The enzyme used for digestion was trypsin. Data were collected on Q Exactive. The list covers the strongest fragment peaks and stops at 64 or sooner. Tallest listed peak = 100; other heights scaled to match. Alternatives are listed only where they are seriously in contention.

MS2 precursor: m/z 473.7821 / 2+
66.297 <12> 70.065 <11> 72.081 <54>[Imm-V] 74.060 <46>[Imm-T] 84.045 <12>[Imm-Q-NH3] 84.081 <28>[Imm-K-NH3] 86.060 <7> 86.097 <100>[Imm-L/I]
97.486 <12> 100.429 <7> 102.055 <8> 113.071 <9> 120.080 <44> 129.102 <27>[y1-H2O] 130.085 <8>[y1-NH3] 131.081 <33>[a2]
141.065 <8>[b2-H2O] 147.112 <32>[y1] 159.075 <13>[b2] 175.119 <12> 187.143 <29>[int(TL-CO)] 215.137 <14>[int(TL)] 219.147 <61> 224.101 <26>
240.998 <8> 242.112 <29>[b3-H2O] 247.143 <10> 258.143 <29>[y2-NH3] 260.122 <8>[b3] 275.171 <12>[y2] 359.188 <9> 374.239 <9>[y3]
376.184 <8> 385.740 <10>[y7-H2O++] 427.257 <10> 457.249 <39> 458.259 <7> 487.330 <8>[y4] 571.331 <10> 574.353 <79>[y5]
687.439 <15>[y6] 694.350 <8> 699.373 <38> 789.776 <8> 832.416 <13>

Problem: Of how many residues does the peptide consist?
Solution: Peptide length = 9 residues.

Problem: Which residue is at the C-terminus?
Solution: K, that is, lysine.

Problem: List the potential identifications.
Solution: GTTLSLVQK (secure)

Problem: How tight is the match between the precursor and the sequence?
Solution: From the calculated m/z, 473.7820, an error of +0.2 ppm follows.

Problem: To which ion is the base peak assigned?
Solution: The peak at m/z 86.097 is the ion Imm-L/I, which here means the immonium ion of leucine or isoleucine.